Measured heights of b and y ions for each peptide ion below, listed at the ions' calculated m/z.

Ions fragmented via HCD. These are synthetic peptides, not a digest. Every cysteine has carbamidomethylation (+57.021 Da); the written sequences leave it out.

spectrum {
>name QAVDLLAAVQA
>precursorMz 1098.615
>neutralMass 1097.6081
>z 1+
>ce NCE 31
- [782.441,999] b8
- [414.198,960] b4
- [200.103,845] b2
- [527.282,819] b5
- [711.404,819] b7
- [299.171,756] b3
- [640.366,474] b6
- [218.114,371] y2
}

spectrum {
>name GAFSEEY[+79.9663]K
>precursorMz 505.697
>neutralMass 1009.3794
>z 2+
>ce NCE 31
- [735.260,999] y5
- [390.142,310] y2
- [882.328,230] y6
- [648.228,220] y4
- [519.185,200] y3
- [441.668,160] y6^2+
- [129.066,110] b2
- [147.113,80] y1
- [276.134,70] b3
- [363.166,20] b4
- [368.133,10] y5^2+
}

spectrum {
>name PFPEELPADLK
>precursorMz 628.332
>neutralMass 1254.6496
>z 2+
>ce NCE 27
- [506.271,999] y9^2+
- [1011.536,759] y9
- [245.128,330] b2
- [543.314,140] y5
- [579.806,140] y10^2+
- [260.197,130] y2
- [785.440,90] y7
- [914.483,60] y8
- [656.398,50] y6
- [147.113,30] y1
- [713.350,30] b6
- [996.467,20] b9
- [1158.604,20] y10
- [471.224,10] b4
}

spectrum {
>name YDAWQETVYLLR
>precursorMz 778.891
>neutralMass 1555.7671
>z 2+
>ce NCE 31
- [1021.568,999] y8
- [279.098,879] b2
- [893.509,809] y7
- [350.135,689] b3
- [764.466,519] y6
- [564.350,390] y4
- [1207.647,270] y9
- [663.419,200] y5
- [175.119,190] y1
- [401.287,180] y3
- [288.203,150] y2
- [1278.684,150] y10
- [536.214,130] b4
- [664.273,50] b5
- [1393.711,50] y11
- [511.287,20] y8^2+
- [604.327,20] y9^2+
- [793.315,20] b6
}

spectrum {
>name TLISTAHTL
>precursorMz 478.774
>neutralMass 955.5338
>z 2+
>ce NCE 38
- [215.139,999] b2
- [370.208,639] y3
- [629.325,460] y6
- [742.409,290] y7
- [724.399,280] b7
- [132.102,230] y1
- [542.293,130] y5
- [233.150,90] y2
- [441.246,80] y4
}

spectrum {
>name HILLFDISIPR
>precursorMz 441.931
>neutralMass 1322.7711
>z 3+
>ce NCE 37
- [472.288,999] y4
- [251.150,450] b2
- [272.172,420] y2
- [364.234,390] b3
- [477.318,270] b4
- [175.119,210] y1
- [585.372,210] y5
- [385.256,170] y3
- [739.414,130] b6
- [700.399,100] y6
- [624.387,50] b5
- [847.467,30] y7
}

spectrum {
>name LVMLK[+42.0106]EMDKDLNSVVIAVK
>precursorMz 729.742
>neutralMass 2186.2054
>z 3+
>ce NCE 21
- [988.034,999] y17^2+
- [922.514,260] y16^2+
- [623.315,240] b10^2+
- [829.514,240] y8
- [865.971,220] y15^2+
- [213.160,200] b2
- [780.919,160] y14^2+
- [715.471,120] y7
- [1245.622,110] b10
- [679.857,90] b11^2+
- [736.878,90] b12^2+
- [1037.568,90] y18^2+
- [780.394,80] b13^2+
- [529.371,70] y5
- [344.200,60] b3
- [628.439,60] y6
- [317.218,50] y3
- [147.113,40] y1
- [627.390,40] b5
- [879.462,40] b15^2+
- [936.004,40] b16^2+
- [415.261,30] y8^2+
- [430.302,30] y4
- [650.877,30] y12^2+
- [716.397,30] y13^2+
- [1358.706,30] b11
- [457.284,20] b4
- [829.928,20] b14^2+
- [1021.057,20] b18^2+
- [246.181,10] y2
- [471.803,10] y9^2+
- [593.364,10] y11^2+
- [942.598,10] y9
- [971.523,10] b17^2+
- [1057.625,10] y10
}

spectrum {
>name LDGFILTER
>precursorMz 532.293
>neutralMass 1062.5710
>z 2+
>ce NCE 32
- [631.377,999] y5
- [518.293,989] y4
- [835.467,979] y7
- [950.494,639] y8
- [405.209,579] y3
- [229.118,440] b2
- [286.140,330] b3
- [433.208,170] b4
- [778.446,150] y6
- [175.119,140] y1
- [304.162,60] y2
- [546.292,40] b5
- [316.192,10] y5^2+
}

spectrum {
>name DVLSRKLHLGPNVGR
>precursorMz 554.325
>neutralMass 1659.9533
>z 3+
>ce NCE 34
- [599.326,999] y6
- [215.103,719] b2
- [475.283,719] b8^2+
- [175.119,440] y1
- [542.305,400] y5
- [723.936,400] y13^2+
- [712.410,390] y7
- [531.825,320] b9^2+
- [667.394,180] y12^2+
- [425.238,170] y8^2+
- [271.656,140] y5^2+
- [328.187,100] b3
- [560.335,80] b10^2+
- [445.252,60] y4
- [699.415,60] b6
- [232.140,50] y2
- [812.499,50] b7
- [300.167,40] y6^2+
- [331.209,40] y3
- [356.709,40] y7^2+
- [949.558,40] b8
- [481.780,30] y9^2+
- [571.320,30] b5
- [665.883,30] b12^2+
- [849.469,30] y8
- [406.753,20] b7^2+
- [623.878,20] y11^2+
}

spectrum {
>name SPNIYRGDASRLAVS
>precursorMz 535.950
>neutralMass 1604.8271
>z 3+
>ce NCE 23
- [711.378,999] y13^2+
- [597.815,681] y11^2+
- [654.357,307] y12^2+
- [750.900,284] b14^2+
- [185.092,204] b2
- [701.365,182] b13^2+
- [106.050,136] y1
- [412.219,125] b4
- [759.905,68] y14^2+
- [299.135,57] b3
- [205.118,45] y2
- [452.220,45] b8^2+
- [516.283,45] y10^2+
- [366.195,34] b6^2+
- [703.410,34] y7
- [875.458,23] y9
- [487.738,11] b9^2+
}